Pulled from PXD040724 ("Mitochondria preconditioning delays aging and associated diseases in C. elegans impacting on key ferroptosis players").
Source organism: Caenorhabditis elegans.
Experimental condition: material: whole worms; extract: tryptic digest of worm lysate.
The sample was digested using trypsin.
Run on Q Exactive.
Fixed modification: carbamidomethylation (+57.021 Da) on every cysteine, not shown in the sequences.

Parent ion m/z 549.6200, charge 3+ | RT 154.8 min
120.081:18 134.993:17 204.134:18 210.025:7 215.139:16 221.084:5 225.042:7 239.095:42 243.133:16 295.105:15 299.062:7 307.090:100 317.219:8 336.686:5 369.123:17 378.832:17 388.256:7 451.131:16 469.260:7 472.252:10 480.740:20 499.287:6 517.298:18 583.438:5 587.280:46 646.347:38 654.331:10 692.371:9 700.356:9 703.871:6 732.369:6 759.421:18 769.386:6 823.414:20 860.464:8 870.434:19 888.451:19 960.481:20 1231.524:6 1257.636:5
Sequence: DIRSDISTLEEALGK - strong, 90%
Formula: C69H119N19O27; Explained intensity: 36%; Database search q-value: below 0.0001; Protein's organism: Caenorhabditis elegans; Observed mass: 1645.838 Da; Order not fixed by the main ion series: D1-S4, G14-K15
Assigned peaks:
- y2, 204.134
- y3, 317.219
- y4, 388.256
- b4, 472.252
- y5-H2O, 499.287
- y5, 517.298
- b5, 587.280
- y6, 646.347
- b6, 700.356
- y7, 759.421
- b7-H2O, 769.386
- y8, 860.464
- b8-H2O, 870.434
- b8, 888.451